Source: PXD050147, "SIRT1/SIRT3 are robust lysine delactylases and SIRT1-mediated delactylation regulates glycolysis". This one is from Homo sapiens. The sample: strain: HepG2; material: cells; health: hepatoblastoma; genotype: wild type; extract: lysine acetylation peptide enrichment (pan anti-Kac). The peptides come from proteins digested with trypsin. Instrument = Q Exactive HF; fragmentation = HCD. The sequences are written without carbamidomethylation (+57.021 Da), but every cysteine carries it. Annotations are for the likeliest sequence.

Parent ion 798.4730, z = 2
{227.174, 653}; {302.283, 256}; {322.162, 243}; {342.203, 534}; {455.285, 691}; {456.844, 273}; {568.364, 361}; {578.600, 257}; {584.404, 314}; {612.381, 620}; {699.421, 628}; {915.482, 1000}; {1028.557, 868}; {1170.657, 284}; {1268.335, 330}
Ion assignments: [(227.174, "b2"), (342.203, "int. ILD"), (455.285, "b4"), (568.364, "b5"), (612.381, "y5"), (699.421, "y6"), (915.482, "y8"), (1028.557, "y9")]
Peptide matches: {"IILDLISESPIK(ac)GR": "highly likely"}
Formula: C72H126N18O22
Explained intensity: 73%
Backbone bonds with an ion: 6 of 13
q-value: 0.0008
Source protein: Heterogeneous nuclear ribonucleoprotein K (HNRNPK, P61978)
Location: 208-221
Protein's organism: Homo sapiens
Neutral mass: 1594.931 Da
Order taken from the database: L3-D4, S7-E8, P10-R14